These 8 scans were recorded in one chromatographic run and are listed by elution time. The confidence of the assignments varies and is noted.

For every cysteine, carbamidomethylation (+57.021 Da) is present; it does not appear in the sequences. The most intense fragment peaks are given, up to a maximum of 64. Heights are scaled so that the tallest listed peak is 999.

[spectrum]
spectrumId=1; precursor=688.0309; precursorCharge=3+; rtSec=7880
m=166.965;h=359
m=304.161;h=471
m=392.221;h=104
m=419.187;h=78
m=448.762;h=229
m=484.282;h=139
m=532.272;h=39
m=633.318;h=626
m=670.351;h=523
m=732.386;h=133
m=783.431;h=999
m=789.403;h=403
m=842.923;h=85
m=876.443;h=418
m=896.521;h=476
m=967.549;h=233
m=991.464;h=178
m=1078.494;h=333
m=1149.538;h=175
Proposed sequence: LAEAVGSGGTVKARLMTDER selected as M+1
Reliability: 60%
Marked peaks:
y2 304.161
y3 419.187
b5 484.282
y15++ 789.403

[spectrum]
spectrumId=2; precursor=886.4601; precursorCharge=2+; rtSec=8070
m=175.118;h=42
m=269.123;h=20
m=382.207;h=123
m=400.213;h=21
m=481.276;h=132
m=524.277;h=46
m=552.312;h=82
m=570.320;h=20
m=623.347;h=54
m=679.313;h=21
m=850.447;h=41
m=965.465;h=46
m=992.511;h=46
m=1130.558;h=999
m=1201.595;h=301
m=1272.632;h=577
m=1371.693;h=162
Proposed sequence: GAGTLVAAPSGQLALCER selected as M+1
Reliability: 90%
Calculated mass: 1769.9094 Da | Taxon: Pseudomonas putida | Residues the ladder does not order: G1-L5, P9-E17
Marked peaks:
y1 175.118
b4-H2O 269.123
b5-H2O 382.207
b5 400.213
b6-H2O 481.276
b7-H2O 552.312
b7 570.320
b8-H2O 623.347
b12-H2O 992.511
y10 1130.558
y11 1201.595
y12 1272.632
y13 1371.693

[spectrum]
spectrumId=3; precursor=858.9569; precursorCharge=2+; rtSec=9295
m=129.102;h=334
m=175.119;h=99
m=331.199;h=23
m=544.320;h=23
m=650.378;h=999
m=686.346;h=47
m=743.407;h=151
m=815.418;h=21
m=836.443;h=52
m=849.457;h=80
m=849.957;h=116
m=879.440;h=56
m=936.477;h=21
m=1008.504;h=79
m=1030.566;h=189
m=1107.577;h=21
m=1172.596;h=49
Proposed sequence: TEADLRPFLEIQQR selected as M+1
Reliability: 90%
Calculated mass: 1714.9002 Da | Taxon: Pseudomonas putida | Residues the ladder does not order: T1-E2, A3-D4, L5-R6, P7-E10, I11-Q13
Marked peaks:
y1 175.119
y4 544.320
y10++ 650.378
b6 686.346
y12++ 743.407
prec-H2O++ 849.457
prec-H2O++ isotope 849.957
y8 1030.566
b10 1172.596

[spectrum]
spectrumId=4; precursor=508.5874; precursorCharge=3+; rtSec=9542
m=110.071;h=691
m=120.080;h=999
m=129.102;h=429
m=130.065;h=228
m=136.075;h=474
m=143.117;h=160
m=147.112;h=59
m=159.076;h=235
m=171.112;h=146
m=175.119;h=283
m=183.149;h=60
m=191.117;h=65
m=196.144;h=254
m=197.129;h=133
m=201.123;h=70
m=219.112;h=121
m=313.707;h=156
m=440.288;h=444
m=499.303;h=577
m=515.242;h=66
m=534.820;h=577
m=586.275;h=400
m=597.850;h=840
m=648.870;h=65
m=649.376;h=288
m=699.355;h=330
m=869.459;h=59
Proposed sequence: TGGSFGFGLLAACHK selected as M+1
Reliability: 90%
Calculated mass: 1521.7398 Da | Taxon: Pseudomonas putida | Residues the ladder does not order: T1-G2, G3-F7, G8-L9, A12-H14
Marked peaks:
imm(H) 110.071
imm(F) 120.080
y1-H2O 129.102
y1 147.112
b2 159.076
y4 515.242
y5 586.275
y6 699.355
y8 869.459

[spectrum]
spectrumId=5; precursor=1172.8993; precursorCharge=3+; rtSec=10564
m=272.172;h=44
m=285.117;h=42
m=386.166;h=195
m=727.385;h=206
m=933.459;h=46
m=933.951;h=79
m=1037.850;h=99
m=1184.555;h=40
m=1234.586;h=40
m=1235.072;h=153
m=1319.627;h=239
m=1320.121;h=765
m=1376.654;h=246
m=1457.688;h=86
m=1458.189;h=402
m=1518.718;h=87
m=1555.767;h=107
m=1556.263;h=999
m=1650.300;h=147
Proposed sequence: SQSTPVYLGLTNESGNPHLGQMN[+0.9840]FVDNQVNPR selected as M+2
Reliability: 30%
Could also be: SQSTPVYLGLTN[+0.9840]ESGNPHLGQMNFVDNQVNPR selected as M+2, 25%; SQSTPVYLGLTNESGN[+0.9840]PHLGQMNFVDNQVNPR selected as M+2, 25%; SQSTPVYLGLTNESGNPHLGQ[+0.9840]MNFVDNQVNPR selected as M+2, 5%
Taxon: Pseudomonas putida
Marked peaks, taking the likeliest candidate:
y2 272.172
b3-H2O 285.117
b4-H2O 386.166
y6 727.385
b9 933.459
y16++ 933.951
y21++ 1184.555
y22++ 1235.072
y24++ 1320.121
y25++ 1376.654
y26++ 1458.189
y28++ 1556.263
y30++ 1650.300

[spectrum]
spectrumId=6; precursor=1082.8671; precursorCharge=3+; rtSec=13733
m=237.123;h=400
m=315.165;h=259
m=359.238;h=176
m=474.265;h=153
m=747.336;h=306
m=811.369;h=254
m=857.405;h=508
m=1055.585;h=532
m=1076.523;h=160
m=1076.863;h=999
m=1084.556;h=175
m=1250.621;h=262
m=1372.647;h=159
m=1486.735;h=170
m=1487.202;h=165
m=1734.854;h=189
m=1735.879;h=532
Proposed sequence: QRFEADARQEAFGDLVQASFYEAIVEQK selected as M+1
Reliability: 45%
Could also be: QRFEADARQEAFGDLVQ[+0.9840]ASFYEAIVEQK, 10%
Marked peaks, taking the likeliest candidate:
b6 747.336
b14++ 811.369
prec-H2O+++ 1076.523
prec-NH3+++ 1076.863
b15 1734.854

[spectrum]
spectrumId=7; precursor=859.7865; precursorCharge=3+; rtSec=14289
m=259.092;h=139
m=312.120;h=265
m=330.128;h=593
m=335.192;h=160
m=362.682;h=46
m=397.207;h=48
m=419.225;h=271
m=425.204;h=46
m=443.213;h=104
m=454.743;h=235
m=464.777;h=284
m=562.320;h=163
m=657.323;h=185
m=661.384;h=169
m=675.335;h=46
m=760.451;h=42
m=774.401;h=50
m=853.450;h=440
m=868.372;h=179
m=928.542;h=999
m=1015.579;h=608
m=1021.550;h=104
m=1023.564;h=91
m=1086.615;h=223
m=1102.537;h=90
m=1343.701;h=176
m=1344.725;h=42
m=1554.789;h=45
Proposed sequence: RIDHMALALPAESLDSWVLFYK selected as M+2
Reliability: 60%
Marked peaks:
b6++ 362.682
b7++ 419.225
b8++ 454.743
prec-NH3+++ 853.450
y13 1554.789

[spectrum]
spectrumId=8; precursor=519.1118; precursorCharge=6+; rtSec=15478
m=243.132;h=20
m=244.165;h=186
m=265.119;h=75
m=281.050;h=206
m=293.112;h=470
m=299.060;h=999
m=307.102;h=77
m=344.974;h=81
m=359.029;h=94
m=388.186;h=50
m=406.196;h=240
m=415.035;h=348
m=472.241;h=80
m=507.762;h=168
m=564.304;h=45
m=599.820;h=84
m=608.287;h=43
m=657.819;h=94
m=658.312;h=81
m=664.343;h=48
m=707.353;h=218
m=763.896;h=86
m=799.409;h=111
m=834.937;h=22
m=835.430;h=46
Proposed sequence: HFFEVDRHFVVLAALEALADRGEIEPK selected as M+1
Reliability: 90%
Calculated mass: 3107.6193 Da | Taxon: Pseudomonas putida | Residues the ladder does not order: H1-F9, D20-E25, P26-K27
Marked peaks:
y2 244.165
y8++ 472.241
y9++ 507.762
y10++ 564.304
y11++ 599.820
b9++ 608.287
b10++ 657.819
y12++ 664.343
b11++ 707.353
b12++ 763.896
b13++ 799.409
b14++ 834.937

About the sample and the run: Biological source: Pseudomonas putida KT2440. Sample conditions: strain: PaW85 (KT2440 isogenic); material: whole cells; genotype: rluA deletion; medium: M9 glucose + casamino acids; time: mid-log phase. Protease for the digest: trypsin. The instrument was LTQ Orbitrap XL.